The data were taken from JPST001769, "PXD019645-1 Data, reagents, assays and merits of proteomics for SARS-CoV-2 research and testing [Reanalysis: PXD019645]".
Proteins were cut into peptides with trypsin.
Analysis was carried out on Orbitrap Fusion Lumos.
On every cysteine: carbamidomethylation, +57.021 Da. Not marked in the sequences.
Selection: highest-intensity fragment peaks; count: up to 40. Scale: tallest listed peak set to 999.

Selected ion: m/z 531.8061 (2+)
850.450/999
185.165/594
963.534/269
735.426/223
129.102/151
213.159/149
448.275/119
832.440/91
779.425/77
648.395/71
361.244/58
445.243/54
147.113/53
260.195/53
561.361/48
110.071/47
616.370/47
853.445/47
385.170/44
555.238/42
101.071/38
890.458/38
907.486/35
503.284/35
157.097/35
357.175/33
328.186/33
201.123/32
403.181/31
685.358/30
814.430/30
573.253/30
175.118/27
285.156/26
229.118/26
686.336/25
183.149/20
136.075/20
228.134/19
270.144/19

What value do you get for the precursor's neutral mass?
1061.598 Da, from (m/z − 1.00728) × 2.

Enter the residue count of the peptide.
It has 10 residues.

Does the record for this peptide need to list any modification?
No, none.

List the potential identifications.
VLDSSISTLK (firm)

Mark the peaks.
* 850.450 = y8+
* 185.165 = a2+
* 963.534 = y9+
* 735.426 = y7+
* 129.102 = y1-H2O+
* 213.159 = b2+
* 448.275 = y4+
* 832.440 = y8-H2O+
* 648.395 = y6+
* 361.244 = y3+
* 147.113 = y1+
* 260.195 = y2+
* 561.361 = y5+
* 328.186 = b3+
* 201.123 = int(SI)
* 403.181 = int(LDSS)
* 229.118 = int(LD)

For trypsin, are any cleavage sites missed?
Missed sites: 0.

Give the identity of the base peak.
mz=850.450; ion=y8+; description=the last 8 residues (DSSISTLK), charge 1+